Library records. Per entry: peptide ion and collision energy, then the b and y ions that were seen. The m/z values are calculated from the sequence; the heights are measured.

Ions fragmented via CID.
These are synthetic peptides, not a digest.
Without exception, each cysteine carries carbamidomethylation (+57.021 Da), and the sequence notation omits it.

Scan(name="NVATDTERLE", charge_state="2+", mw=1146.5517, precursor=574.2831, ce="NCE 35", peakList=[(214.119, 23, "b_2"), (261.145, 9, "y_2"), (285.156, 13, "b_3"), (386.203, 6, "b_4"), (417.246, 9, "y_3"), (444.215, 16, "b_8^2"), (467.727, 8, "y_8^2"), (500.757, 33, "b_9^2"), (501.230, 24, "b_5"), (517.262, 19, "y_9^2"), (546.288, 12, "y_4"), (602.278, 3, "b_6"), (647.336, 11, "y_5"), (731.321, 3, "b_7"), (762.363, 20, "y_6"), (863.411, 42, "y_7"), (887.422, 17, "b_8"), (934.448, 100, "y_8"), (1000.506, 20, "b_9")])

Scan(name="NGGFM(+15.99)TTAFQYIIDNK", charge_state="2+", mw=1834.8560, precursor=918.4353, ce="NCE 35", peakList=[(261.156, 6, "y_2"), (376.162, 46, "b_4"), (489.267, 70, "y_4"), (523.197, 6, "b_5"), (602.351, 41, "y_5"), (606.817, 6, "y_10^2"), (624.245, 5, "b_6"), (725.292, 9, "b_7"), (765.414, 61, "y_6"), (796.329, 13, "b_8"), (804.392, 15, "y_13^2"), (832.903, 8, "y_14^2"), (861.414, 22, "y_15^2"), (893.473, 53, "y_7"), (943.398, 7, "b_9"), (1040.541, 100, "y_8"), (1071.456, 19, "b_10"), (1111.578, 88, "y_9"), (1212.626, 62, "y_10"), (1234.520, 20, "b_11"), (1313.674, 65, "y_11"), (1347.604, 44, "b_12"), (1460.688, 66, "b_13"), (1575.715, 22, "b_14"), (1607.777, 3, "y_13"), (1689.758, 4, "b_15")])

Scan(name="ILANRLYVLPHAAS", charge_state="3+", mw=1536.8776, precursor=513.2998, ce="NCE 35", peakList=[(227.175, 11, "b_2"), (298.213, 3, "b_3"), (341.224, 2, "b_6^2"), (347.698, 1, "y_7^2"), (385.183, 2, "y_4"), (422.756, 7, "b_7^2"), (429.229, 2, "y_8^2"), (472.290, 8, "b_8^2"), (482.236, 18, "y_5"), (485.771, 10, "y_9^2"), (528.832, 3, "b_9^2"), (563.822, 1, "y_10^2"), (568.357, 7, "b_5"), (577.358, 1, "b_10^2"), (595.320, 9, "y_6"), (620.844, 9, "y_11^2"), (645.888, 3, "b_11^2"), (656.362, 100, "y_12^2"), (681.441, 6, "b_6"), (694.388, 10, "y_7"), (712.904, 28, "y_13^2"), (716.925, 7, "b_13^2"), (844.504, 2, "b_7"), (857.452, 3, "y_8"), (943.572, 4, "b_8")])

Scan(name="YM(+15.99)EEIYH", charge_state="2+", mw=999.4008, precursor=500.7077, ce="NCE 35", peakList=[(156.077, 8, "y_1"), (311.106, 26, "b_2"), (319.140, 12, "y_2"), (419.176, 13, "y_6^2"), (432.224, 10, "y_3"), (440.149, 7, "b_3"), (561.267, 14, "y_4"), (569.191, 5, "b_4"), (682.275, 5, "b_5"), (690.309, 100, "y_5"), (837.345, 11, "y_6"), (845.339, 5, "b_6")])

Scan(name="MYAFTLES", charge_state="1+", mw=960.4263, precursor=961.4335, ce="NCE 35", peakList=[(366.148, 5, "b_3"), (449.224, 10, "y_4"), (513.217, 5, "b_4"), (596.293, 33, "y_5"), (614.264, 14, "b_5"), (667.330, 8, "y_6"), (727.348, 68, "b_6"), (856.391, 100, "b_7")])

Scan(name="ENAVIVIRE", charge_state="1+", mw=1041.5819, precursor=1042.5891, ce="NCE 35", peakList=[(315.130, 1, "b_3"), (414.198, 3, "b_4"), (417.246, 2, "y_3"), (516.314, 2, "y_4"), (527.282, 6, "b_5"), (626.351, 6, "b_6"), (629.398, 3, "y_5"), (728.466, 2, "y_6"), (739.435, 3, "b_7"), (799.504, 9, "y_7"), (895.536, 45, "b_8"), (913.547, 100, "y_8")])

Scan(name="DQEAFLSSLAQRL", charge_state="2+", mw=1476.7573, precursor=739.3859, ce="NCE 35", peakList=[(244.093, 3, "b_2"), (288.203, 8, "y_2"), (373.135, 4, "b_3"), (416.262, 14, "y_3"), (444.173, 7, "b_4"), (487.299, 30, "y_4"), (591.241, 12, "b_5"), (600.383, 15, "y_5"), (617.843, 6, "y_11^2"), (673.839, 100, "b_12^2"), (687.415, 26, "y_6"), (704.325, 19, "b_6"), (774.447, 41, "y_7"), (791.357, 12, "b_7"), (878.389, 4, "b_8"), (887.531, 25, "y_8"), (991.473, 10, "b_9"), (1034.599, 18, "y_9"), (1062.510, 12, "b_10"), (1105.636, 7, "y_10"), (1190.569, 8, "b_11"), (1234.679, 5, "y_11")])

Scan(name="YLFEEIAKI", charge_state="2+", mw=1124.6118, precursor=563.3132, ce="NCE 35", peakList=[(260.197, 10, "y_2"), (277.155, 29, "b_2"), (331.234, 7, "y_3"), (424.223, 5, "b_3"), (425.239, 6, "y_7^2"), (444.318, 5, "y_4"), (497.766, 36, "b_8^2"), (553.266, 5, "b_4"), (573.361, 6, "y_5"), (682.308, 7, "b_5"), (702.403, 17, "y_6"), (795.392, 15, "b_6"), (849.472, 100, "y_7"), (866.429, 50, "b_7"), (962.556, 3, "y_8"), (994.524, 29, "b_8")])

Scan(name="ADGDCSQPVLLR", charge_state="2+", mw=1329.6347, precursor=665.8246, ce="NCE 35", peakList=[(288.203, 15, "y_2"), (359.120, 5, "b_4"), (401.287, 23, "y_3"), (486.768, 4, "y_8^2"), (500.355, 2, "y_4"), (519.150, 5, "b_5"), (544.282, 1, "y_9^2"), (572.793, 8, "y_10^2"), (597.408, 100, "y_5"), (606.182, 4, "b_6"), (630.306, 2, "y_11^2"), (725.467, 12, "y_6"), (734.241, 35, "b_7"), (812.499, 19, "y_7"), (930.362, 11, "b_9"), (972.530, 13, "y_8"), (1043.446, 12, "b_10"), (1144.578, 2, "y_10"), (1156.530, 11, "b_11")])

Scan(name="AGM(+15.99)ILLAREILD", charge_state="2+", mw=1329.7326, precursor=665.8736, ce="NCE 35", peakList=[(247.129, 11, "y_2"), (276.101, 1, "b_3"), (360.213, 1, "y_3"), (389.185, 2, "b_4"), (486.271, 10, "b_9^2"), (489.255, 2, "y_4"), (502.269, 7, "b_5"), (542.813, 59, "b_10^2"), (599.355, 100, "b_11^2"), (601.844, 3, "y_10^2"), (615.353, 14, "b_6"), (630.355, 4, "y_11^2"), (645.357, 8, "y_5"), (686.391, 5, "b_7"), (716.394, 11, "y_6"), (829.478, 9, "y_7"), (842.492, 5, "b_8"), (942.562, 5, "y_8"), (971.534, 14, "b_9"), (1055.646, 1, "y_9"), (1084.618, 48, "b_10")])

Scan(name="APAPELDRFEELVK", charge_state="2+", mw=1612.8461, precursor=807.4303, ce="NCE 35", peakList=[(240.134, 5, "b_3"), (246.181, 6, "y_2"), (337.187, 1, "b_4"), (359.265, 14, "y_3"), (460.764, 1, "y_7^2"), (466.230, 4, "b_5"), (488.308, 25, "y_4"), (563.780, 11, "b_10^2"), (574.819, 5, "y_9^2"), (579.314, 6, "b_6"), (617.350, 7, "y_5"), (628.301, 38, "b_11^2"), (639.340, 2, "y_10^2"), (684.843, 52, "b_12^2"), (687.867, 100, "y_11^2"), (694.341, 32, "b_7"), (723.385, 49, "y_12^2"), (734.378, 41, "b_13^2"), (764.419, 19, "y_6"), (771.912, 33, "y_13^2"), (850.442, 5, "b_8"), (920.520, 40, "y_7"), (997.510, 4, "b_9"), (1035.547, 7, "y_8"), (1126.553, 25, "b_10"), (1148.631, 9, "y_9"), (1255.595, 37, "b_11"), (1277.674, 4, "y_10"), (1368.679, 33, "b_12"), (1374.726, 14, "y_11"), (1445.763, 6, "y_12"), (1467.748, 38, "b_13")])